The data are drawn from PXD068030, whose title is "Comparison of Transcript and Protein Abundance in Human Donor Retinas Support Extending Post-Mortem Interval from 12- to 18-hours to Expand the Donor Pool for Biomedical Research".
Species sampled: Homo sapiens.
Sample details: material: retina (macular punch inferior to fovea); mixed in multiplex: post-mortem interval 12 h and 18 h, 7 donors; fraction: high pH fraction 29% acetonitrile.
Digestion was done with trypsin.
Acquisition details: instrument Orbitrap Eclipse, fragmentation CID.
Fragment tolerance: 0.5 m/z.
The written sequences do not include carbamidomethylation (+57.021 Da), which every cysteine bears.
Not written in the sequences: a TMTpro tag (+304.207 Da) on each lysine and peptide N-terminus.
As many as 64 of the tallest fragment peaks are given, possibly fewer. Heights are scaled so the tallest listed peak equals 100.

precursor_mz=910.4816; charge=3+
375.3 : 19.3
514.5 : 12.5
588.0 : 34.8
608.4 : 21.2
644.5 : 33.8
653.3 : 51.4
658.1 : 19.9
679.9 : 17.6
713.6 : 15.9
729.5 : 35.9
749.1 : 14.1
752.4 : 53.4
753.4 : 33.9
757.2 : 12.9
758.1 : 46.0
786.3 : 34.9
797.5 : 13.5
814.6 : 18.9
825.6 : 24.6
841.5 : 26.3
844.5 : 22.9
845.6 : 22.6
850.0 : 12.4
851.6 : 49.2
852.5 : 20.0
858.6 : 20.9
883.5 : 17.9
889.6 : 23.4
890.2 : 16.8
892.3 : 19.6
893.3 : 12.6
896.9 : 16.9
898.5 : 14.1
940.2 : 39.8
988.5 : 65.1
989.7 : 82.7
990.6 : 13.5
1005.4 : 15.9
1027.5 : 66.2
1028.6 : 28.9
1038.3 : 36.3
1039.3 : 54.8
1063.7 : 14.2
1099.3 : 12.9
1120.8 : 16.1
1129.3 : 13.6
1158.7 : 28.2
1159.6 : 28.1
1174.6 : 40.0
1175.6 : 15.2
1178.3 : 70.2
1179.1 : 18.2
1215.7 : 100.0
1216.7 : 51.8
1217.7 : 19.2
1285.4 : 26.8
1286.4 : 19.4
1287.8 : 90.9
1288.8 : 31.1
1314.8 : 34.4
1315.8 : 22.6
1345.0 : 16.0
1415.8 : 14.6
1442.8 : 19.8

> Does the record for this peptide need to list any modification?
None.

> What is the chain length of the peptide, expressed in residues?
A total of 22 residues.

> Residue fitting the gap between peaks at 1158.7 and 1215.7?
For a gap of 57.0, the match is glycine (G), with residue mass 57.0.

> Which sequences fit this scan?
YGQSTGEFLQVGGIHVVYDLSR
Reliability: almost certain
Lower-ranked matches: none

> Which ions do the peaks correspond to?
y3 +LSR = 375.3 | y5 +YD = 653.3 | y6 +V = 752.4 | y7 +V = 851.6 | y8 +H = 988.5 | y10 +GI = 1158.7 | y11 +G = 1215.7 | y11^2 = 608.4 | y12 +V = 1314.8 | y12^2 = 658.1 | y13 +Q = 1442.8 | b5 = 841.5 | b6 +G = 898.5 | b7 +E = 1027.5 | b8 +F = 1174.6 | b9 +L = 1287.8 | b10 +Q = 1415.8 | b11^2 +V = 758.1 | b12^2 +G = 786.3 | b15^2 +GIH = 940.2 | b16^2 +V = 989.7 | b18^2 +VY = 1120.8 | b19^2 +D = 1178.3 | y19^2 or b17^2 = 1039.3 | y6 isotope = 753.4 | y7 isotope = 852.5 | b7 isotope = 1028.6 | b8 isotope = 1175.6 | y11 isotope = 1216.7 | b9 isotope = 1288.8 | y12 isotope = 1315.8

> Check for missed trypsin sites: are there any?
Missed cleavages: none.

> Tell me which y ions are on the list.
y3, y5, y6, y7, y8, y10, y11, y12 and y13.

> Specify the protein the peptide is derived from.
5'-nucleotidase (NT5E, P21589), residues 442 to 463.

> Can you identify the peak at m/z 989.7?
The m/z 989.7 peak is b16^2, meaning the first 16 residues (YGQSTGEFLQVGGIHV), charge 2+.